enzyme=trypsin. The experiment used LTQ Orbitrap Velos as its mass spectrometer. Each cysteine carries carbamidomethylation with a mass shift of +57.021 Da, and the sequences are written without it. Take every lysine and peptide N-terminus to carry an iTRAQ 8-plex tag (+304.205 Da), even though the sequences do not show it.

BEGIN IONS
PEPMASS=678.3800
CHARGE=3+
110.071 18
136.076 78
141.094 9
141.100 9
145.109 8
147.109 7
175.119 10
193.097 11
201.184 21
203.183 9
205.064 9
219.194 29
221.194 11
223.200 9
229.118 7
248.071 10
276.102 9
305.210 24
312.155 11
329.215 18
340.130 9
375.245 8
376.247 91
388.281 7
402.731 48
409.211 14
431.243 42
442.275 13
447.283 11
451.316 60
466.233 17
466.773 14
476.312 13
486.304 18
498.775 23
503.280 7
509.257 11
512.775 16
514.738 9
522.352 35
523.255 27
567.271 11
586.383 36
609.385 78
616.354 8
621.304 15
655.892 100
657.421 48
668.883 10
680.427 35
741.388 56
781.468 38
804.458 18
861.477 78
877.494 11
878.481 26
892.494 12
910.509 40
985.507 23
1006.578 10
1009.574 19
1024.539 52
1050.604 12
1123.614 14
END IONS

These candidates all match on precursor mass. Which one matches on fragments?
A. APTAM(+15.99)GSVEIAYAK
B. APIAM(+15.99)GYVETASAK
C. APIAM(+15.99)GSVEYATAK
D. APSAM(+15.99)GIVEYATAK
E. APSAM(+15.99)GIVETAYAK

(B)

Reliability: 99%
Fragment matches:
451.316  y1
522.352  y2
609.385  y3
680.427  y4
781.468  y5
910.509  y6
1009.574  y7
376.247  b1
586.383  b3
657.421  b4
804.458  b5
861.477  b6
1024.539  b7
1123.614  b8
892.494  y6-18
205.064  int. M(+15.99)G
229.118  int. VE
276.102  int. AM(+15.99)G
136.076  imm. Y
305.210  tag ion